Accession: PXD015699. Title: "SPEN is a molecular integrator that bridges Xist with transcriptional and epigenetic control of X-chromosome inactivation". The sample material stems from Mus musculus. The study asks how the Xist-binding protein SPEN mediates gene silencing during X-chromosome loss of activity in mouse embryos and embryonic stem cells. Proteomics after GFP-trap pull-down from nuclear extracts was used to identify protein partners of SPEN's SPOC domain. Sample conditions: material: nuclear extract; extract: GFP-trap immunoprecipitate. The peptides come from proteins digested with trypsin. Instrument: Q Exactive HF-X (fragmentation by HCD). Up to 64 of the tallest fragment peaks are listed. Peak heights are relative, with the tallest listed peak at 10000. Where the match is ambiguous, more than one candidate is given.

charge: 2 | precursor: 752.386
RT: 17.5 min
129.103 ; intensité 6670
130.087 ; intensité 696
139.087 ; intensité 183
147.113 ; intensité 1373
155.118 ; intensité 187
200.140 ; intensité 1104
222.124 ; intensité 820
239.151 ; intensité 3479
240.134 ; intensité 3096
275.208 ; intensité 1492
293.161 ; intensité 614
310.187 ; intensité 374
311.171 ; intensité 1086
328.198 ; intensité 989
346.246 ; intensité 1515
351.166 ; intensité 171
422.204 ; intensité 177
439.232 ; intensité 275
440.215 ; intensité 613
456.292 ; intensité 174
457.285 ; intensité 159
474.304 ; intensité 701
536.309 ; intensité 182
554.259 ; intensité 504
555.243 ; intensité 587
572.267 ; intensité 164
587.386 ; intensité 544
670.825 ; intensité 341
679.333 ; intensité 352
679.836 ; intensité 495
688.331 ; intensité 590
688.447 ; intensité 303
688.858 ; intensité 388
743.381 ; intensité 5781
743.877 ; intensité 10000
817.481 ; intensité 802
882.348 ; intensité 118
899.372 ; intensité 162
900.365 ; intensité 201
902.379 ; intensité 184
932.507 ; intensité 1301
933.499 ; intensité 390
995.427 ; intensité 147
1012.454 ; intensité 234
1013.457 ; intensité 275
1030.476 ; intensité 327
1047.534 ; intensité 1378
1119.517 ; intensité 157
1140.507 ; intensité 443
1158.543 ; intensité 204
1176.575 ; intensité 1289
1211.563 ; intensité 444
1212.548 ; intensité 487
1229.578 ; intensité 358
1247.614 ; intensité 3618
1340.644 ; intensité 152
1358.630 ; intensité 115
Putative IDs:
1. QKAEDDETLQAKK (prob. 99%)
Chemical formula: C62H106N18O25 | Matched intensity: 90% | Bonds covered: 10 of 12 | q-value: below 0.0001 | Neutral mass: 1502.757 Da | Residues the ladder does not order: Q1-K2, E7-T8
Peak assignments: {"y1": 147.11, "y2": 275.21, "y3": 346.25, "y4": 474.30, "y5": 587.39, "y7": 817.48, "y8": 932.51, "y9": 1047.53, "y10": 1176.58, "y11": 1247.61, "b3": 328.20, "b5": 572.27, "b9": 1030.48, "b12++": 679.33, "y1-H2O": 129.10, "y1-NH3": 130.09, "y4-H2O": 456.29, "b2-H2O": 239.15, "b2-NH3": 240.13, "b3-H2O": 310.19, "b3-NH3": 311.17, "b4-H2O": 439.23, "b4-NH3": 440.22, "b5-H2O": 554.26, "b5-NH3": 555.24, "b8-H2O": 899.37, "b8-NH3": 900.37, "b9-H2O": 1012.45, "b11-H2O": 1211.56, "b11-NH3": 1212.55, "b12-NH3": 1340.64, "b12-NH3++": 670.83, "precursor-H2O++": 743.38, "precursor-NH3++": 743.88, "internal KA": 200.14, "b12++ isotope": 679.84, "b9-H2O isotope": 1013.46}